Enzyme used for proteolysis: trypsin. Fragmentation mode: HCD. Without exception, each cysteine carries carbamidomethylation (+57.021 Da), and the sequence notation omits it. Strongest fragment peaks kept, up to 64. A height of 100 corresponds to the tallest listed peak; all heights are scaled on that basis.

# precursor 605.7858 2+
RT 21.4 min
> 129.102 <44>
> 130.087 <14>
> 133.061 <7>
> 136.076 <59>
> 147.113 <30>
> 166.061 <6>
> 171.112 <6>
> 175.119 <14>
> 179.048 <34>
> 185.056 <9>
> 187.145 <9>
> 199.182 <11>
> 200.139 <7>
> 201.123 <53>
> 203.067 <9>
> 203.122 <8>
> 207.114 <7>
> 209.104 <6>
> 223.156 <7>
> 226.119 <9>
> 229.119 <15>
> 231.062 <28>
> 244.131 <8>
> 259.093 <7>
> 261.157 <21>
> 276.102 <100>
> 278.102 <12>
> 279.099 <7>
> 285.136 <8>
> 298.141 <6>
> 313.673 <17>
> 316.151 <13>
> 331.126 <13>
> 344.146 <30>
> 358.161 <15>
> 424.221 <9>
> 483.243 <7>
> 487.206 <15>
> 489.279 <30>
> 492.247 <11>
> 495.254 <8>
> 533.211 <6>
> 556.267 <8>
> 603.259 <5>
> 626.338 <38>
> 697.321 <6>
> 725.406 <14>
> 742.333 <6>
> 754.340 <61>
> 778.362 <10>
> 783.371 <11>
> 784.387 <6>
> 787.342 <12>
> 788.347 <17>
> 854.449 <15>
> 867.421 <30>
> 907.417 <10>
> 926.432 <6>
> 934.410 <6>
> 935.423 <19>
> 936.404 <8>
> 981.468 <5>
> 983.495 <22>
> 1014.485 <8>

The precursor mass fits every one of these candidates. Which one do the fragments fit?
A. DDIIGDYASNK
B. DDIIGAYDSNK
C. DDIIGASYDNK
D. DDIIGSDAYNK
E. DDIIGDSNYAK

It's D: DDIIGSDAYNK.

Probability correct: 0.99
Identified fragments: y1-H2O at 129.102, y1-NH3 at 130.087, imm Y at 136.076, y1 at 147.113, a2 at 203.067, b2 at 231.062, y2-NH3 at 244.131, y2 at 261.157, a3 at 316.151, int. GSDA at 331.126, b3 at 344.146, y3 at 424.221, y4 at 495.254, y6 at 697.321, y7 at 754.340, b8 at 787.342, y8 at 867.421